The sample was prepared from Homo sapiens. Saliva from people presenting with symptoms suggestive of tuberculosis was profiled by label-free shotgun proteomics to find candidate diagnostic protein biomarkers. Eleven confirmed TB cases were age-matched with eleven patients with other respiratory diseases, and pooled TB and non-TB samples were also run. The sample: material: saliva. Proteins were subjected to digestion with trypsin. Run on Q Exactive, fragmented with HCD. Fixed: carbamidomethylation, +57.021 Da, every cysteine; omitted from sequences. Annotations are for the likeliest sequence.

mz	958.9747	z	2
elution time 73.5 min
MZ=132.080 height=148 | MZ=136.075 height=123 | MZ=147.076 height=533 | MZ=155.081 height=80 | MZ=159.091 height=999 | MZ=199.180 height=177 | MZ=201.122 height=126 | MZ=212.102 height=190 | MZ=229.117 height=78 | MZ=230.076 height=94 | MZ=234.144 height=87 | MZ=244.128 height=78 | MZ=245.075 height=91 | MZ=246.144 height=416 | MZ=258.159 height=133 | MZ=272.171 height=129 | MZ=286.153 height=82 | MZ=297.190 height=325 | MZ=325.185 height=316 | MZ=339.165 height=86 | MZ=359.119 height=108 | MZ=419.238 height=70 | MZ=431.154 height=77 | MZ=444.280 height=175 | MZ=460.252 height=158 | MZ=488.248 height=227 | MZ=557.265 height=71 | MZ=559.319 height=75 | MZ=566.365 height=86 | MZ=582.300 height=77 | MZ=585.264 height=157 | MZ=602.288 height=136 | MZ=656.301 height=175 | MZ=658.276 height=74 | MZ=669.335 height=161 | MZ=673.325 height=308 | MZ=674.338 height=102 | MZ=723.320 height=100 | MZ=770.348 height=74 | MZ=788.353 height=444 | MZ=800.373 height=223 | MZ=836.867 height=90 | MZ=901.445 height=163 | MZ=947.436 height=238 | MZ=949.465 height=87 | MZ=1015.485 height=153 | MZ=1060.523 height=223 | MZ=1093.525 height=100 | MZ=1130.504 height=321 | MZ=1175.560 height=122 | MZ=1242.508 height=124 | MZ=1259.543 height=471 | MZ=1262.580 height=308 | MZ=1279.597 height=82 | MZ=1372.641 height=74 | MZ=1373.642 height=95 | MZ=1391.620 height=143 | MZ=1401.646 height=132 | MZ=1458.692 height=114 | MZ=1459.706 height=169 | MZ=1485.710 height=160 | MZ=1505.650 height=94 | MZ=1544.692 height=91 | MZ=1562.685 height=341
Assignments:
imm. Y 136.08
y1 147.08
imm. W 159.09
a2 199.18
internal-PGG 212.10
y2-NH3 229.12
y2 246.14
internal-IPGG 325.19
internal-NDE 359.12
internal-DEW 431.15
internal-PGGIY 488.25
y5-H2O 658.28
b14 1485.71
Rank 1: IIPGGIYNADLNDEWVQ
Confidence in the match: toss-up, 60%